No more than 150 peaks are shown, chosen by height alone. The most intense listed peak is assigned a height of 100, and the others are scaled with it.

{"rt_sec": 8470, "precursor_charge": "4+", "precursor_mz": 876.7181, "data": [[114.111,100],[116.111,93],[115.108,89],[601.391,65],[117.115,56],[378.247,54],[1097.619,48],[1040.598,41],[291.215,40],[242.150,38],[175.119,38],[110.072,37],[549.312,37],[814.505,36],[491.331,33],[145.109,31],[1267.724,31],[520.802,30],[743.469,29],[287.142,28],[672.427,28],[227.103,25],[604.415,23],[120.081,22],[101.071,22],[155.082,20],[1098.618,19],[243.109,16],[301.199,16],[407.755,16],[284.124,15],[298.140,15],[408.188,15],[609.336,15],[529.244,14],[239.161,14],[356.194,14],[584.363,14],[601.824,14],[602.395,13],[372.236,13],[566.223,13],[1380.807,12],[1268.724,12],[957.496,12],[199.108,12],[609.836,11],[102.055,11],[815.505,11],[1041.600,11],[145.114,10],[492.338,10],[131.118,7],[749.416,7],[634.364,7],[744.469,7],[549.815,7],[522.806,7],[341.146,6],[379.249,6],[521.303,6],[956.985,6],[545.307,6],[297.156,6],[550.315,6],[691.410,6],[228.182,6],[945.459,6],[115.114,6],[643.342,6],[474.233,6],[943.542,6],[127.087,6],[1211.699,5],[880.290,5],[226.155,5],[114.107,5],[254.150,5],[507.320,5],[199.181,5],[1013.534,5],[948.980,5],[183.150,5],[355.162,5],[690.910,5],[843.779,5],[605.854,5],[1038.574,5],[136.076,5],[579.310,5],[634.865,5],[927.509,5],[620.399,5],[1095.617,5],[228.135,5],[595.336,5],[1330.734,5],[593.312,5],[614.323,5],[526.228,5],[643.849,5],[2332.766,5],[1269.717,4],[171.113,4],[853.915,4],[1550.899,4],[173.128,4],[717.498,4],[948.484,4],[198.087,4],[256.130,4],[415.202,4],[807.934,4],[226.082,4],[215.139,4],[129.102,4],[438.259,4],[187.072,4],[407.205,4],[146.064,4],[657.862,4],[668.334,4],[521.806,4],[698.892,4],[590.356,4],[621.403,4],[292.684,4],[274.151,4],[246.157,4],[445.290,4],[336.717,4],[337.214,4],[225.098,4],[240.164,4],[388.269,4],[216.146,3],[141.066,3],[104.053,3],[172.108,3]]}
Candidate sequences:
#1 [Acetyl]-MLQNVT[Phospho]PHK[iTRAQ4plex]LPGEGNAGLLGLGPEAAAPGK[iTRAQ4plex]R, very strong, 99%
Molecular formula: C145[13C]6H252N43[15N]2O46PS; Precursor error: +2.0 ppm; Backbone bonds with an ion: 15 of 30; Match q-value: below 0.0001; From protein: Bromodomain-containing protein 2 (Brd2, Q7JJ13); Protein positions: 1-31; Taxon: Mus musculus; Order taken from the database: M1-L2, V5-L10, P11-L18, P28-K30
Interpreted peaks: immonium Q = 101.071, immonium E = 102.055, immonium M = 104.053, immonium H = 110.072, tag reporter = 114.107, tag reporter = 114.111, tag reporter = 115.108, tag reporter = 115.114, tag reporter = 116.111, tag reporter = 117.115, int PG-CO = 127.087, intact tag = 145.109, a(1) = 146.064, int PG = 155.082, int GL = 171.113, y(1) = 175.119, int GE = 187.072, int PE-CO = 199.108, int PE = 227.103, int GLG = 228.135, int LQ = 242.150, int QN = 243.109, int PGE = 284.124, b(2) = 287.142, y(4)-NH3++ = 292.684, int AAPG = 297.156, int PEA = 298.140, y(4)++ = 301.199, y(5)++ = 336.717, int PGEG = 341.146, int GPEA = 355.162, int LQN = 356.194, y(6)++ = 372.236, y(7)++ = 407.755, b(3) = 415.202, int PHK[iTRAQ4plex] = 507.320, y(9)++ = 520.802, y(9)++ iso1 = 521.303, y(9)++ iso2 = 521.806, int PGEGNA = 526.228, b(4) = 529.244, y(10)++ = 549.312, y(10)++ iso1 = 549.815, y(10)++ iso2 = 550.315, y(4)-NH3 = 584.363, y(4) = 601.391, y(4) iso1 = 602.395, y(11)++ = 605.854, b(9)-H3PO4++ = 609.336, b(9)-H3PO4++ iso1 = 609.836, int PHK[iTRAQ4plex]L = 620.399, int PHK[iTRAQ4plex]L iso1 = 621.403, y(12)++ = 634.364, y(12)++ iso1 = 634.865, y(5) = 672.427, y(13)++ = 690.910, y(13)++ iso1 = 691.410, y(6) = 743.469, y(6) iso1 = 744.469, y(7) = 814.505, y(7) iso1 = 815.505, y(8) = 943.542, b(8)-H3PO4 = 945.459, b(18)-H3PO4++ = 1013.534, y(21)++ = 1038.574, y(9) = 1040.598, y(9) iso1 = 1041.600, y(10) = 1097.619, y(10) iso1 = 1098.618, y(12) = 1267.724, y(12) iso1 = 1268.724, y(12) iso2 = 1269.717, b(10)-H3PO4 = 1330.734, y(13) = 1380.807

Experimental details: This one is from Mus musculus. The study asks how type I interferon (IFN-α) changes protein phosphorylation in the brain. Primary mouse microglia and astrocytes were treated with IFN-α for 0, 5, 15 and 30 min, and cerebella of transgenic GIFN39 mice with brain-targeted IFN-α production were compared with wild-type mice. Conditions were multiplexed with isobaric labels, and peptides were split into phospho-enriched and non-phosphorylated populations with HILIC fractionation. The sample: material: primary astrocytes; extract: singly phosphorylated peptides; fraction: 2. The proteins were cleaved with trypsin. Instrument = Q Exactive.